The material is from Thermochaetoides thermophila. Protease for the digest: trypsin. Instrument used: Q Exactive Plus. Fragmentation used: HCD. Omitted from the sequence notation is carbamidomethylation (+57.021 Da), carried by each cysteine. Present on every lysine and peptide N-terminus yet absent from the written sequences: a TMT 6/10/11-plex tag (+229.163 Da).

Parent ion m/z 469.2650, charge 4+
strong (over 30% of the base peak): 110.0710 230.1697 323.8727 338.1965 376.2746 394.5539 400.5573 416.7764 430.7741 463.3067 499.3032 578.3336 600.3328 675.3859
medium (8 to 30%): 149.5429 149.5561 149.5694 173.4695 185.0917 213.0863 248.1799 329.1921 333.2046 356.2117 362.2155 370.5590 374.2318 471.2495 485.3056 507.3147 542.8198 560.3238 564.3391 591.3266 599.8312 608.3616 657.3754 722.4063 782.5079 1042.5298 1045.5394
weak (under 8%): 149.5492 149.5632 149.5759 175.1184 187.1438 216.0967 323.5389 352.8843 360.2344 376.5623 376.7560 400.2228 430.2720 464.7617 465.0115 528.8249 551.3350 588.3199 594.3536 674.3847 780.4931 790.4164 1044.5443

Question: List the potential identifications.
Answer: KCLHSDPDSK, near certain

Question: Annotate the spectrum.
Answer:
  110.0710 immonium H
  185.0917 internal DP-CO
  213.0863 internal DP
  230.1697 tag ion
  329.1921 y4-H2O^2
  333.2046 b4^3
  338.1965 y4^2
  362.2155 b5^3
  374.2318 b2^2
  376.2746 y1
  400.5573 b6^3
  430.7741 b3^2
  463.3067 y2
  464.7617 precursor-H2O^4
  465.0115 precursor-NH3^4
  471.2495 b8^3
  499.3032 b4^2
  542.8198 b5^2
  560.3238 y3-H2O
  578.3336 y3
  591.3266 b6-H2O^2
  600.3328 b6^2
  657.3754 y4-H2O
  675.3859 y4
  790.4164 y5

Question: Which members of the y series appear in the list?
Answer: y1, y2, y3, y4 and y5.

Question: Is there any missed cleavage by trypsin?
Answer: Uncut after K1; total 1.